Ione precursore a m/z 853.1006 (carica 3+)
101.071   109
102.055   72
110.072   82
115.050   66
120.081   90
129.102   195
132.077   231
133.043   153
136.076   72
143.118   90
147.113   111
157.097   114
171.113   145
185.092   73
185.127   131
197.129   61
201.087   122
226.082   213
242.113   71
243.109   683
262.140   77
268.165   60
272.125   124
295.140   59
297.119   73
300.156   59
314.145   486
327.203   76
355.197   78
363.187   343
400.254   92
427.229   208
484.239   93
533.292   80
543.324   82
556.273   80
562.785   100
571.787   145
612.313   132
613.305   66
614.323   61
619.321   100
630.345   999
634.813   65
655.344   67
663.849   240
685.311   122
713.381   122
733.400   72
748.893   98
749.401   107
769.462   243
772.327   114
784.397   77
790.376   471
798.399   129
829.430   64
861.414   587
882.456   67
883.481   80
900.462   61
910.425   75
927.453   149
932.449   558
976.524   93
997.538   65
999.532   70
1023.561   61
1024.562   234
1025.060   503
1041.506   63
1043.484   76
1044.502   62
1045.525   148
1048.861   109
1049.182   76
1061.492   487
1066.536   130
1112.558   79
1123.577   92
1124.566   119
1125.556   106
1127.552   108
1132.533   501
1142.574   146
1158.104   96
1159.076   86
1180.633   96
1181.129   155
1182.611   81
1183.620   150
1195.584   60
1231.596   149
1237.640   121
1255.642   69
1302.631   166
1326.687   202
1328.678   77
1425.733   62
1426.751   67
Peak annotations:
147.113,y1
262.140,y2
363.187,y3
533.292,y5
630.345,y6
790.376,y7
861.414,y8
932.449,y9
1061.492,y10
1132.533,y11
1231.596,y12
1302.631,y13
1158.104,y22(2+)
243.109,b2
314.145,b3
427.229,b4
556.273,b5
685.311,b6
798.399,b7
1142.574,b10
571.787,b10(2+)
1255.642,b11
1326.687,b12
663.849,b12(2+)
713.381,b13(2+)
748.893,b14(2+)
1041.506,b20(2+)
129.102,y1-H2O
1043.484,y10-H2O
226.082,b2-NH3
297.119,b3-NH3
1124.566,b10-H2O
562.785,b10-H2O(2+)
1237.640,b11-H2O
619.321,b11-H2O(2+)
143.118,int(AV-CO)
171.113,int(AV)
185.127,int(AI)
201.087,int(AE)
268.165,int(PGI)
272.125,int(AEA)
300.156,int(VAE)
400.254,int(KSIA)
484.239,int(PGITD)
101.071,imm(Q)
102.055,imm(E)
133.043,imm(C(cam))
749.401,b14(2+) iso1
Candidate sequences:
#1 NQAIEELEKSIAVAEAAC(cam)PGITDK - high, 99%
Modifications: carbamidomethylation on C18; Chemical formula: C108H181N29O40S; Error: +2.3 ppm; Share of listed intensity explained: 65%; From protein: Serine/threonine-protein kinase 26 (STK26, Q9P289); Position in protein: 375-398; Species: Homo sapiens; Order taken from the database: N1-Q2, E8-S10

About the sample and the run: The sample was taken from Homo sapiens. The sample: extract: whole proteome; method: triplex SILAC (light/medium/heavy), basic reversed-phase fractionation, Q Exactive; silac mix: light lenalidomide 1 uM, medium lenalidomide 10 uM, heavy DMSO; fraction: 04. Proteolysis: trypsin. Tandem mass spectra were obtained by HCD.